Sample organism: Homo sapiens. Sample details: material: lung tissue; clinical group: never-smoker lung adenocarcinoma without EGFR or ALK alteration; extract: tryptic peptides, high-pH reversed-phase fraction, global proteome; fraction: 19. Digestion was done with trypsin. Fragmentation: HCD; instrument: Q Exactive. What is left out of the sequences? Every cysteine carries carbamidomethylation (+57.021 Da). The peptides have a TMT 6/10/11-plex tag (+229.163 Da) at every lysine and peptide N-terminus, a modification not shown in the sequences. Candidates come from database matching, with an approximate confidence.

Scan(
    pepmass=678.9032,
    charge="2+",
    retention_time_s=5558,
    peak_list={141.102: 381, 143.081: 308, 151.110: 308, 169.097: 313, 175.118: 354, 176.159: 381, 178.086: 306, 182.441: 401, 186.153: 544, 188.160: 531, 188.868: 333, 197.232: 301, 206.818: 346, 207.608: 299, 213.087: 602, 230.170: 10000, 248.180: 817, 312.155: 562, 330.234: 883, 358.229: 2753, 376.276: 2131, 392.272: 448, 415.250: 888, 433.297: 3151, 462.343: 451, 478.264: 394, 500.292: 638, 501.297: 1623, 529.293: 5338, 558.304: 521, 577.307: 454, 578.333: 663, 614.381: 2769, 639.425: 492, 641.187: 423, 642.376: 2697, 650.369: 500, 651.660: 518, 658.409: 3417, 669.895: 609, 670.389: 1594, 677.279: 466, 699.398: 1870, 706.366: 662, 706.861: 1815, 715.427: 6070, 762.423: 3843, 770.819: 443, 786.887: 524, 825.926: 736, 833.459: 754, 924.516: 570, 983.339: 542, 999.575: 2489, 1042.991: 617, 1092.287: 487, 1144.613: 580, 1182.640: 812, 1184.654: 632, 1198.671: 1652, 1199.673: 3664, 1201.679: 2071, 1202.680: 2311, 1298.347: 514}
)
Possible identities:
1. QGNIGPQGK | firm
Formula: C53[13C]8H103N15[15N]2O17 | Mass error: -0.6 ppm | Matched intensity: 59% | Backbone bonds with an ion: 7 of 8 | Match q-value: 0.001
Identified fragments: 376.276 = y1 | 433.297 = y2 | 658.409 = y4 | 715.427 = y5 | 999.575 = y8 | 500.292 = y8^2 | 358.229 = b1 | 415.250 = b2 | 529.293 = b3 | 642.376 = b4 | 699.398 = b5 | 924.516 = b7 | 330.234 = a1 | 501.297 = a3 | 614.381 = a4 | 669.895 = precursor-H2O^2 | 670.389 = precursor-NH3^2 | 230.170 = intact tag